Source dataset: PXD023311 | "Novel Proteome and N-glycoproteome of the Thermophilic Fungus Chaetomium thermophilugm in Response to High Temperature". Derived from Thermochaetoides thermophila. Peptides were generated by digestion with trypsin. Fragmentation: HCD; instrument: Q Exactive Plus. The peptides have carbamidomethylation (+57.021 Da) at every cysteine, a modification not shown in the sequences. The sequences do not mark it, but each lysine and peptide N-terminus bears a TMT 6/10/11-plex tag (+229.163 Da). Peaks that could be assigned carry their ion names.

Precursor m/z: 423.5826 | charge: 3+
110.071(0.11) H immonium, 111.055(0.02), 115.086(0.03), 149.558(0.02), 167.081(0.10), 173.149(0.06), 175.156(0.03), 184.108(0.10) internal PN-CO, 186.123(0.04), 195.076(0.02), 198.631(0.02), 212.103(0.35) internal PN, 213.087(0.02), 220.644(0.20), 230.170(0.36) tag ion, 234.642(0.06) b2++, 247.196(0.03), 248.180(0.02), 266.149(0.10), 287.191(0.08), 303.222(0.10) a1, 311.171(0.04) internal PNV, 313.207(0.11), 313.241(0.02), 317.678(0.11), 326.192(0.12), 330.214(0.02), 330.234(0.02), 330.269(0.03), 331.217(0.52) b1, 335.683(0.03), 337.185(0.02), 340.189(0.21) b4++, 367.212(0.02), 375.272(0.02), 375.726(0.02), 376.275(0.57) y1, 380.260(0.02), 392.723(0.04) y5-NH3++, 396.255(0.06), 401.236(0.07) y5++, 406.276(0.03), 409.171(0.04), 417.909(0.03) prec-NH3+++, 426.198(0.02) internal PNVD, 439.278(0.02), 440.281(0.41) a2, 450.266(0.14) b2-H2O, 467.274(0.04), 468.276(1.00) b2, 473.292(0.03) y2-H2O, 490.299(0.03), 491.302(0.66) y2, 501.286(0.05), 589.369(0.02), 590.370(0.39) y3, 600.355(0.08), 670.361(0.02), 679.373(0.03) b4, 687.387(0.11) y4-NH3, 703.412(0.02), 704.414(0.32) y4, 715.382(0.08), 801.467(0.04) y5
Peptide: THPNVDK 0.99
PTMs: only the fixed ones | Calculated mass: 1267.7290 Da | Mass error: -2.4 ppm | Cleavages seen: 6 of 6 | Protein: Coatomer subunit delta (CTHT_0026330, G0S6I4) | Protein positions: 331-337 | Organism: Chaetomium thermophilum | Residues the ladder does not order: none